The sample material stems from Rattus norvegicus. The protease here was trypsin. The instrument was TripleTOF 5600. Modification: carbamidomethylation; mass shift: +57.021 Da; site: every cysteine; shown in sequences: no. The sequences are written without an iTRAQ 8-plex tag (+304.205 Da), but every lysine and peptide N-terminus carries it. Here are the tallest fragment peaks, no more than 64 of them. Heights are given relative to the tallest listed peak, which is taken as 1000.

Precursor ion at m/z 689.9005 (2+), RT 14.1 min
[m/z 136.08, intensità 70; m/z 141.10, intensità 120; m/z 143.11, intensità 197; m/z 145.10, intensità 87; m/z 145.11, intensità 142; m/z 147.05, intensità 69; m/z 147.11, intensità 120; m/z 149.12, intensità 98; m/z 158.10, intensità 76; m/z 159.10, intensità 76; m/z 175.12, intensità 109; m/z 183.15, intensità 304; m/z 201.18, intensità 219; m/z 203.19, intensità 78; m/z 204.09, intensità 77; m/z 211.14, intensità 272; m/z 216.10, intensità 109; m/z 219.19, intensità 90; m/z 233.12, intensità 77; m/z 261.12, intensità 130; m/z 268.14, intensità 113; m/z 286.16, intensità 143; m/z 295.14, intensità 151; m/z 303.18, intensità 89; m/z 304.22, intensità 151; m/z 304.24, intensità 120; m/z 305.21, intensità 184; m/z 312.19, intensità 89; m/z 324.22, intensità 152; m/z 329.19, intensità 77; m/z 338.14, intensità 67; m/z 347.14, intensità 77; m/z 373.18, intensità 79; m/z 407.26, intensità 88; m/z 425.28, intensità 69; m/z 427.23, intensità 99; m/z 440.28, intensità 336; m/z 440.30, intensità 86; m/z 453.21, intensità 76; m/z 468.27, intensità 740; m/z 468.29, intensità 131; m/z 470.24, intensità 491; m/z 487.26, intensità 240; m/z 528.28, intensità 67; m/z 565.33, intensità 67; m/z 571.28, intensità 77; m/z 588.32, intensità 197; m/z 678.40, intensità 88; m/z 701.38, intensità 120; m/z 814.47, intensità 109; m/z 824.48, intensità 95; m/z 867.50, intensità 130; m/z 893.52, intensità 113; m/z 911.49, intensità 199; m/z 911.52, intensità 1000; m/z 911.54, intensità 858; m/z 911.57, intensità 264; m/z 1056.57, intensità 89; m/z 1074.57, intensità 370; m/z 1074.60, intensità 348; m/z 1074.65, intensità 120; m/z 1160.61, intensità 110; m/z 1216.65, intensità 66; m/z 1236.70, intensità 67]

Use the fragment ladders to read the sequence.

Precursor: m/z 689.9005; charge: 2+; neutral mass: 1377.786 Da.

y ions, from the C-terminus, starting at water plus a proton (19.018):
y1 175.12: +156.10 = R
y2 303.18: +128.06 = Q
y4 487.26: +184.08 = possibly P + S (order not shown)
y5 588.32: +101.06 = T
y7 814.47: +226.15 = a gap consistent with L/I + L/I
y8 911.54: +97.07 = P
MH+ - last y ion: 467.25 = Y with the terminal +304.21

b series, reading in from the N-terminus, initial value a proton (1.007):
b1 468.27: +467.26 = Y with the terminal +304.21
b2 565.33: +97.06 = P
b3 678.40: +113.07 = L/I

b 678.40 plus y 588.32 differs from the neutral mass plus two protons by 113.08 = L/I

The steps fix YPLLT[gap 184.08]QR, where a mass stands for residues that they leave open. L = Leu or Ile.

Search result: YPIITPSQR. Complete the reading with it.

Gap 184.08 -> PS (184.085)
Total: 1377.792 Da calculated, 1377.786 Da from the precursor.

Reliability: 0.99
Marked peaks:
y8: 911.54
b1: 468.27
y4-NH3: 470.24
a1: 440.28
y4: 487.26
y5: 588.32
whole tag: 305.21
int PII: 324.22
y6: 701.38
y8-H2O: 893.52
y1: 175.12
y7: 814.47
y2: 303.18
b3: 678.40
y3-NH3: 373.18
y5-NH3: 571.28
y1-NH3: 158.10
b2: 565.33